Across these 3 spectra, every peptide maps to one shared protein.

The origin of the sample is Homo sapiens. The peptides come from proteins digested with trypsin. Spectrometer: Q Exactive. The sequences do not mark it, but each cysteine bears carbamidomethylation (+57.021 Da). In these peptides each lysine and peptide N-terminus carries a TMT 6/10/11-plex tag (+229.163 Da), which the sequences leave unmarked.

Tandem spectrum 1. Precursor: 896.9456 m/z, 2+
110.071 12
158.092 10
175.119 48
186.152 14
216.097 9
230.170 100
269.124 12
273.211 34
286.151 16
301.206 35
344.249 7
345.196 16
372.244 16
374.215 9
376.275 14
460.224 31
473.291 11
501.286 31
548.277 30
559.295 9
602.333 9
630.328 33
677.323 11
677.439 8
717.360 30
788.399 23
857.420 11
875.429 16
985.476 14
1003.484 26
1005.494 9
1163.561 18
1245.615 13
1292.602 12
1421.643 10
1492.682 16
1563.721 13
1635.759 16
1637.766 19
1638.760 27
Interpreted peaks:
230.170 tag ion
175.119 y1+
301.206 b1+
273.211 a1+
630.328 b4+
501.286 b3+
548.277 y5+
717.360 b5+
1003.484 b8+
788.399 b6+
1163.561 y11+
875.429 b7+
372.244 b2+
1492.682 y14+
286.151 y2-NH3+
985.476 b8-H2O+
1245.615 b10+
1292.602 y12+
473.291 a3+
677.323 y6+
857.420 b7-H2O+
158.092 y1-NH3+
1421.643 y13+
1005.494 y9+
374.215 y3+
602.333 a4+
216.097 internal-SQ
344.249 a2+
Shortlist:
1. AAEESASQIQ(+0.98)SSAQR (prob. 0.99)

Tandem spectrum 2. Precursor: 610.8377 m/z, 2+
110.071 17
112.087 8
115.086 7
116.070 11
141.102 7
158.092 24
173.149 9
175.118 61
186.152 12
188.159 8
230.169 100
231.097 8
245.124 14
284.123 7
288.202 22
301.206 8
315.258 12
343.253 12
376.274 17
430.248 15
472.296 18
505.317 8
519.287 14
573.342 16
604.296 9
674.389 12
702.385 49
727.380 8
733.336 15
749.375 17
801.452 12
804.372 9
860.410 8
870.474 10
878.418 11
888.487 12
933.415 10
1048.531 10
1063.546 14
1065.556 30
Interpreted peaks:
230.169 tag ion
175.118 y1+
702.385 b4+
158.092 y1-NH3+
472.296 b2+
749.375 y7+
573.342 b3+
519.287 y5+
245.124 y2-NH3+
674.389 a4+
315.258 a1+
888.487 b6+
801.452 b5+
343.253 b1+
878.418 y8+
870.474 b6-H2O+
231.097 internal-ET
112.087 imm(R-NH3)
860.410 y8-H2O+
Shortlist:
1. LETQ(+0.98)VSASR (prob. 0.99)

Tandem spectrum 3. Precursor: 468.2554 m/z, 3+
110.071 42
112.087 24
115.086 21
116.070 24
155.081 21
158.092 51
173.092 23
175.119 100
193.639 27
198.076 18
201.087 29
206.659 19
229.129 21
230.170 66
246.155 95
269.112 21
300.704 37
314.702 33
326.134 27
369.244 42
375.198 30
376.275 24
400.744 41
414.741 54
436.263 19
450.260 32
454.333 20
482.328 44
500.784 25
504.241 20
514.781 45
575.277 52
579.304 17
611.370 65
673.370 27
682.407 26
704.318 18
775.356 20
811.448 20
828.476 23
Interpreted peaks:
175.119 y1+
246.155 y2+
230.170 tag ion
611.370 b3-NH3+
414.741 b5++
575.277 y5+
158.092 y1-NH3+
514.781 b7++
482.328 b2-NH3+
314.702 b3++
450.260 b6++
375.198 y3+
201.087 internal-Q(+0.98)A
193.639 b1++
682.407 b4-NH3+
112.087 imm(R-NH3)
828.476 b5+
173.092 internal-Q(+0.98)A-CO
229.129 y2-NH3+
811.448 b5-NH3+
504.241 y4+
775.356 y7+
704.318 y6+
579.304 b8++
Shortlist:
1. RLQ(+0.98)AEAEEAR (prob. 0.95)

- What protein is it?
  Laminin subunit beta-3 (LAMB3, Q13751).

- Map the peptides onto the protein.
  AAEESASQIQSSAQR (855-869), LETQVSASR (870-878), RLQAEAEEAR (961-970).

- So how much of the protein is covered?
  In residues: 34 of 1172, or 3%.